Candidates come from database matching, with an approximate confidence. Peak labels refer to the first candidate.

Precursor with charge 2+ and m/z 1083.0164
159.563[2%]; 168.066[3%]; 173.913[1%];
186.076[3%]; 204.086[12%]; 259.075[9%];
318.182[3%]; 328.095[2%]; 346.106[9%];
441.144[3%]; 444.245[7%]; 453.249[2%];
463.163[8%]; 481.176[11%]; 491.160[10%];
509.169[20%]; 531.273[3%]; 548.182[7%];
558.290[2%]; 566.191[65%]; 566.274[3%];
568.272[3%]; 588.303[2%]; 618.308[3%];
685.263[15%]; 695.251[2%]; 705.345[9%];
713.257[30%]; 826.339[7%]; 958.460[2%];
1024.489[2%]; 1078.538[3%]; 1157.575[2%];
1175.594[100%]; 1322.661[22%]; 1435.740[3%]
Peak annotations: 259.075 (b2-NH3) | 318.182 (GFL internal) | 346.106 (b3-NH3) | 444.245 (y4) | 509.169 (b4-NH3) | 531.273 (y5) | 558.290 (PPYLS internal) | 566.191 (b5-NH3) | 588.303 (y11²⁺) | 618.308 (y6) | 705.345 (y7) | 713.257 (b6-NH3) | 826.339 (b7-NH3) | 1078.538 (y10) | 1157.575 (y11-H2O) | 1175.594 (y11) | 1322.661 (y12) | 1435.740 (y13)
First choice: QM[Oxidation]SYGFLFPPYLSSSPEAK
P(correct): 0.90
Modifications: oxidation on M2 | Molecular formula: C101H145N21O30S | Calculated mass: 2164.0187 Da | Bond coverage: 8 of 18 | Species: Homo sapiens | Measured neutral mass: 2164.018 Da

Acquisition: The sample was sourced from Homo sapiens. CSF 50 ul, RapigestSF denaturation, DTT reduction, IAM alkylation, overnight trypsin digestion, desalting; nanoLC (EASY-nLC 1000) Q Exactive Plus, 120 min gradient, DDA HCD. The sample: material: cerebrospinal fluid. Proteins were cut into peptides with trypsin. Fragment m/z values are singly charged equivalents where a charge could be assigned, and as recorded otherwise.